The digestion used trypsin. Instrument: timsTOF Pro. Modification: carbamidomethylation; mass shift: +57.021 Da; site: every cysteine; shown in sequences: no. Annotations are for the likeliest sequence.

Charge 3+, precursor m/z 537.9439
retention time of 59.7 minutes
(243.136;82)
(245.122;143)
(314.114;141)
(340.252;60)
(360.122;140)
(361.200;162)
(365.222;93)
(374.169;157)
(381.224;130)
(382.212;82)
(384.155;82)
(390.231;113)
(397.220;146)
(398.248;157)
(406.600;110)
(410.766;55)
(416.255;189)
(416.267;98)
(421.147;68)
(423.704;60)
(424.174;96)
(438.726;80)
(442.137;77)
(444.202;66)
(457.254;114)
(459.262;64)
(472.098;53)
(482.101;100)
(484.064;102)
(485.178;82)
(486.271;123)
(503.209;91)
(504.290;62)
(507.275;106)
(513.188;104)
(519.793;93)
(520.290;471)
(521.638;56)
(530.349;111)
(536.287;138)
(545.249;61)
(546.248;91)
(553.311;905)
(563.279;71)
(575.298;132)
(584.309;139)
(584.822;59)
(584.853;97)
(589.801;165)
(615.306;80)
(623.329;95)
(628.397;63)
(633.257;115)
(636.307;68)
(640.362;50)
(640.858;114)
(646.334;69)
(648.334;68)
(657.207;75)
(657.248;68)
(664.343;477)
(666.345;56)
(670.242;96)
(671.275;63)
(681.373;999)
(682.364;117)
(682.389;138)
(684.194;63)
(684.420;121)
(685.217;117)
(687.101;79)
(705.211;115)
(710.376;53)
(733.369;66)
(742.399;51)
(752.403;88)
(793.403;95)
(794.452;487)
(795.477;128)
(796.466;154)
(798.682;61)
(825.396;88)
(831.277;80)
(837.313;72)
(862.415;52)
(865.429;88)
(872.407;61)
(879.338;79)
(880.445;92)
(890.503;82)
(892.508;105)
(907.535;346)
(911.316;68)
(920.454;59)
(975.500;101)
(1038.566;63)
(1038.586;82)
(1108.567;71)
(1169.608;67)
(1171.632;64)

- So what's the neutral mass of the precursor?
  Using (m/z − 1.00728) × 3, the mass is 1610.810 Da.

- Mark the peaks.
  416.267 y3, 553.311 y4, 681.373 y5, 794.452 y6, 907.535 y7, 1038.586 y8, 519.793 y8^2, 584.309 y9^2, 640.858 y10^2, 398.248 y3-H2O, 536.287 y4-NH3, 664.343 y5-NH3, 890.503 y7-NH3, 575.298 y9-H2O^2, 733.369 y12-NH3^2, 314.114 b3-H2O, 374.169 int. MLE, 486.271 int. MLLQ

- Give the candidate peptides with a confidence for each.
  EAMLEMLLQHQIR (0.99)

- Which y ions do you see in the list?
  y3, y4, y5, y6, y7, y8, y9 and y10.

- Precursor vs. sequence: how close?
  Against the calculated m/z of 537.9497, the error is -10.8 ppm.

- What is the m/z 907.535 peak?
  The signal at m/z 907.535 corresponds to y7, namely the last 7 residues (LLQHQIR), charge 1+.